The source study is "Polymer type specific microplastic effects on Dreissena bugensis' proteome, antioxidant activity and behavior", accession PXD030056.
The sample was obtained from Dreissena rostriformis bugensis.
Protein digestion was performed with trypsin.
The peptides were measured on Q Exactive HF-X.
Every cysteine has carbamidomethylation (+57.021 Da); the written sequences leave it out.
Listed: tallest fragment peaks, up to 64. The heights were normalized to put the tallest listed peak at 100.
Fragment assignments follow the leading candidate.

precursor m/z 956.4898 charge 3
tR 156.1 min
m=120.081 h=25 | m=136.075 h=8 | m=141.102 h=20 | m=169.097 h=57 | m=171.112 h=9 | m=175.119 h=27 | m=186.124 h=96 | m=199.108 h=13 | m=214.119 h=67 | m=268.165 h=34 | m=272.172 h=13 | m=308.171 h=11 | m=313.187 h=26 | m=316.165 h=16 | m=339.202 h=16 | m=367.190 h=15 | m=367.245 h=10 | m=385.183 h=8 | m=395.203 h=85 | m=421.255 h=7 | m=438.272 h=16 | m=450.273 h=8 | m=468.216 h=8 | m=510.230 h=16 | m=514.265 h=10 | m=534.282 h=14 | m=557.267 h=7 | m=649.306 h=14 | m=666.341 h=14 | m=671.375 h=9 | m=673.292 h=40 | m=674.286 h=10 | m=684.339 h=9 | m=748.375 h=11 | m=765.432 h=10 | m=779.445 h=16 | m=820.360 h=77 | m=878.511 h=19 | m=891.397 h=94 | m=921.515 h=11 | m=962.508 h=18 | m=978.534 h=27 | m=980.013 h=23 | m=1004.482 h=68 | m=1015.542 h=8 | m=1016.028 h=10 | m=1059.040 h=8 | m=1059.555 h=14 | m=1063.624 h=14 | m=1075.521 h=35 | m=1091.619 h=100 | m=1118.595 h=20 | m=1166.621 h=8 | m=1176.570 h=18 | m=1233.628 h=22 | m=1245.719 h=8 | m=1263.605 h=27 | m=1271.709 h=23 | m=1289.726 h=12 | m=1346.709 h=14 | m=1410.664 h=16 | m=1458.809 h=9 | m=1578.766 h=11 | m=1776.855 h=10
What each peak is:
120.081	imm(F)
136.075	imm(Y)
141.102	PA-CO internal
169.097	PA internal
175.119	y1
186.124	a2
199.108	PT internal
214.119	b2
308.171	LHG internal
313.187	b3
316.165	PAF internal
395.203	y3
421.255	AVLH internal
510.230	y4
514.265	PTPAF internal
671.375	b7
673.292	y5
820.360	y6
891.397	y7
921.515	b9
978.534	b10
1004.482	y8
1063.624	a11
1075.521	y9
1091.619	b11
1176.570	y10
1263.605	y11
1271.709	b13-H2O
1289.726	b13
1410.664	y12
1578.766	y14
1776.855	y16
Peptide matches: {"NVVSTAVLHGIPTPAFSTALAFYDGYR": 0.90}
Mods: none
Chemical formula: C133H199N33O38
Monoisotopic mass: 2866.4654 Da
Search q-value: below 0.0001
Protein match: 6-phosphogluconate dehydrogenase, decarboxylating (DPMN_119591, A0A9D4GMA0)
Neutral mass: 2866.448 Da
Order not shown by the fragments: N1-V2, S4-V7, L8-H9, P12-T13, P14-A15, G25-Y26
Probably co-isolated: GLPAVVTISAPATETLIDGVTLVDACKR, charge 3, m/z 956.52; its peaks: b2 171.112, b3 268.165, b4 339.202, b5 438.272, y4 534.282, y5 649.306, y6 748.375, y8 962.508, y10 1118.595, y11 1233.628, y12 1346.709